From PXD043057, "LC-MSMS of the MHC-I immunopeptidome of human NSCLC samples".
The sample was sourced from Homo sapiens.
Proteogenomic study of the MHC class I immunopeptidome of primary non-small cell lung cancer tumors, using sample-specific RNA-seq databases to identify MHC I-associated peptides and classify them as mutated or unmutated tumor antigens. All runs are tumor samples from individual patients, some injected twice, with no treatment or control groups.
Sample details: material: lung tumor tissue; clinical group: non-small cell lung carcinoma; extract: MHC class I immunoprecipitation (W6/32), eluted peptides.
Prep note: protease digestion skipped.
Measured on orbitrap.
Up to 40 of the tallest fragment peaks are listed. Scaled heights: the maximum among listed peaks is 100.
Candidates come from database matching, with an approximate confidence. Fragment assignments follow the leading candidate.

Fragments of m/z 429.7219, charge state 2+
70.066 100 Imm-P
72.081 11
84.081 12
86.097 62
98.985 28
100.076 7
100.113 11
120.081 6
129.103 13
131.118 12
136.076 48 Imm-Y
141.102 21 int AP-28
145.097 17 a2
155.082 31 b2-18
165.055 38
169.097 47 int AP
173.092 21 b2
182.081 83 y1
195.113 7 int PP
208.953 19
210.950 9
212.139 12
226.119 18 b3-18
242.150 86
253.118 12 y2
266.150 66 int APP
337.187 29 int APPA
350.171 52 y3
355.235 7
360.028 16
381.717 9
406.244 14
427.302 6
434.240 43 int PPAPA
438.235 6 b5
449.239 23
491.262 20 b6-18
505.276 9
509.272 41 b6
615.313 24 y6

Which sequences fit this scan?
ATAPPAPAY
Confidence in the match: very strong
Other candidates: nothing close

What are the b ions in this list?
b2, b5 and b6.

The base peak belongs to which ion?
m/z 70.066 is due to Imm-P, that is, the immonium ion of proline.

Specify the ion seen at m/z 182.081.
mz=182.081; ion=y1; description=the last residue (Y), charge 1+